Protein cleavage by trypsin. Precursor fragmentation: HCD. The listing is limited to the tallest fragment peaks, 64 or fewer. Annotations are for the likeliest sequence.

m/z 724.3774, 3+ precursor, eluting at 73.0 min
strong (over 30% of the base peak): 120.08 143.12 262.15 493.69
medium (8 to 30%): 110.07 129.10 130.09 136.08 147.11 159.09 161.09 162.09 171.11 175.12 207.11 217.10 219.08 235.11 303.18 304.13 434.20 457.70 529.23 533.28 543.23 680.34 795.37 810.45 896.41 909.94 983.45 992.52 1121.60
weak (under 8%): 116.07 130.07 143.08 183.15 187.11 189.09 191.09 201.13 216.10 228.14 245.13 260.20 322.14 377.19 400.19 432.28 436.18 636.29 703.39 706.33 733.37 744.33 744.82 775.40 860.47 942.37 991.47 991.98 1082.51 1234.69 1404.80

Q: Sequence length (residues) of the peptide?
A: 19 residues.

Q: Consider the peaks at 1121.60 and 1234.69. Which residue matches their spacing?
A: The match is leucine or isoleucine (L/I): gap 113.09, residue mass 113.08.

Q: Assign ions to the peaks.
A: 147.11 -> y1+ +K, 260.20 -> y2+ +I, 432.28 -> y4+ +TA, 1121.60 -> y9+, 1234.69 -> y10+ +I, 1404.80 -> y12+ +GL, 810.45 -> y14++ +SQ, 235.11 -> b2+ +FS, 322.14 -> b3+ +S, 129.10 -> y1-H2O+, 130.09 -> y1-NH3+, 217.10 -> b2-H2O+, 304.13 -> b3-H2O+, 207.11 -> a2+, 110.07 -> immonium H, 120.08 -> immonium F, 136.08 -> immonium Y

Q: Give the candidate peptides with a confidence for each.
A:
* FSSMVSQGLIEHFLYTAIK, secure

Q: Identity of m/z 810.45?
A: m/z 810.45 = y14++; the last 14 residues (SQGLIEHFLYTAIK), charge 2+.

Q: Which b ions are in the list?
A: b2 and b3.